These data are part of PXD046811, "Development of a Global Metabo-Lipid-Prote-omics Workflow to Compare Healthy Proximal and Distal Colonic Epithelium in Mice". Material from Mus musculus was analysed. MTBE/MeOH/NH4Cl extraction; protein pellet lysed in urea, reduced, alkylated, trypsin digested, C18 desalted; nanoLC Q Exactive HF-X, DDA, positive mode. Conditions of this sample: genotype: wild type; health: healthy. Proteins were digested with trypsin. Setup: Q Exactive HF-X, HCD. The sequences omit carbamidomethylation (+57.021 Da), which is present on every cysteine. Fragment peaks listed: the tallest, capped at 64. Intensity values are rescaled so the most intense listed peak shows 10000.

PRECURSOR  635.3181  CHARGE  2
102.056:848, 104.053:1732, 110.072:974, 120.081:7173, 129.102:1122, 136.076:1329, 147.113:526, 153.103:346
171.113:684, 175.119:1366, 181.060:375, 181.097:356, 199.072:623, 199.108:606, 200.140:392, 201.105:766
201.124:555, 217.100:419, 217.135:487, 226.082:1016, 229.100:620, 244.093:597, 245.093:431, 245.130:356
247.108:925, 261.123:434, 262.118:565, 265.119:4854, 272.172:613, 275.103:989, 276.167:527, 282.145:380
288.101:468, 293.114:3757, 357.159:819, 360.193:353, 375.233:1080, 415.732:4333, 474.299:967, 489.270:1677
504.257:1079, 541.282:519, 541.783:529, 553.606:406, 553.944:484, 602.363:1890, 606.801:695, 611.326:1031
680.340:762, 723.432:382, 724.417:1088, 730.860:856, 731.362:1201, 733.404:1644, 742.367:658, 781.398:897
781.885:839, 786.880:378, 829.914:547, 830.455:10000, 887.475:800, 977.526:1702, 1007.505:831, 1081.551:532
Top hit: EYFPMQVVTR (confident, 99%)
Mods: none | Monoisotopic mass: 1268.6223 Da | Intensity explained: 64% | Cleavages seen: 7 of 9 | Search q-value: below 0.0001 | Protein: Thimet oligopeptidase (Thop1, Q8C1A5) | Protein's organism: Mus musculus | Measured neutral mass: 1268.622 Da | Stretches of unproven order: E1-Y2, Q6-V7
Peaks accounted for:
a1: 102.056
immonium M: 104.053
immonium F: 120.081
immonium Y: 136.076
y1: 175.119
int. PM-28: 201.105
int. VT: 201.124
int. FP-28: 217.135
int. PM: 229.100
int. FP: 245.130
a2: 265.119
b2-18: 275.103
y2: 276.167
b2: 293.114
int. PMQ: 357.159
y3: 375.233
y7^2: 415.732
y8^2: 489.270
y5: 602.363
y6: 733.404
y7: 830.455
y8: 977.526